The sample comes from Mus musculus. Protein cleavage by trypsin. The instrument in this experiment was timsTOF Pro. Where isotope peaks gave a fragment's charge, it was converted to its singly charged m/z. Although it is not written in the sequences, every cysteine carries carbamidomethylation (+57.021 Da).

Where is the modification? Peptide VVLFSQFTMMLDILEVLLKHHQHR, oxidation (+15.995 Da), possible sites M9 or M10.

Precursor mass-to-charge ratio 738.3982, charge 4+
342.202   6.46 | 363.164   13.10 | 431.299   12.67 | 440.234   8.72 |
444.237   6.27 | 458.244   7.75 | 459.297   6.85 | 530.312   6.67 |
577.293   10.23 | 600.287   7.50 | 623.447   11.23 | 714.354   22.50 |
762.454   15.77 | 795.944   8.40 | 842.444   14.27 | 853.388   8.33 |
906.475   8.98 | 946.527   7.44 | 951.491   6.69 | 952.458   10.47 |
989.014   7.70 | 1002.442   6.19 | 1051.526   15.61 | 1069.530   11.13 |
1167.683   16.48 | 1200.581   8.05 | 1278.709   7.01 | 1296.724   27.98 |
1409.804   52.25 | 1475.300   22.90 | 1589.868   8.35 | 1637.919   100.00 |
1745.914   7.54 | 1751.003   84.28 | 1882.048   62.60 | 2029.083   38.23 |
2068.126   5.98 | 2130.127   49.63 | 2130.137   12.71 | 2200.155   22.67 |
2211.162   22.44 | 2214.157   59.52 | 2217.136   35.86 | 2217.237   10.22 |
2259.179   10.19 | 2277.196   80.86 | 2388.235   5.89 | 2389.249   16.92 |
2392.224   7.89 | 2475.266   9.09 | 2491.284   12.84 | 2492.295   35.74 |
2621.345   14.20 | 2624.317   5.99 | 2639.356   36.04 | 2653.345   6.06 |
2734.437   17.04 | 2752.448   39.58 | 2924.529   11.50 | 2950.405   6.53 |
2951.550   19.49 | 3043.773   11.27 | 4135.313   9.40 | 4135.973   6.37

Evidence: b9 at 1069.530 and y15 at 1882.048. Fits M9. Does not fit M10. The modified site is M9, giving VVLFSQFTM(ox)MLDILEVLLKHHQHR.

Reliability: 95%
Matched peaks:
- 342.20: LDI internal
- 363.16: FSQ internal
- 431.30: a4
- 440.23: y3
- 459.30: b4
- 577.29: y4
- 714.35: y5
- 842.44: y6
- 1051.53: b9-H2O
- 1069.53: b9
- 1167.68: y9
- 1200.58: b10
- 1278.71: y10-H2O
- 1296.72: y10
- 1409.80: y11
- 1637.92: y13
- 1751.00: y14
- 1882.05: y15
- 2029.08: y16
- 2130.13: y17
- 2259.18: y18-H2O
- 2277.20: y18
- 2388.24: y19-NH3
- 2475.27: y20-NH3
- 2492.30: y20
- 2621.35: y21-H2O
- 2734.44: y22-H2O
- 2752.45: y22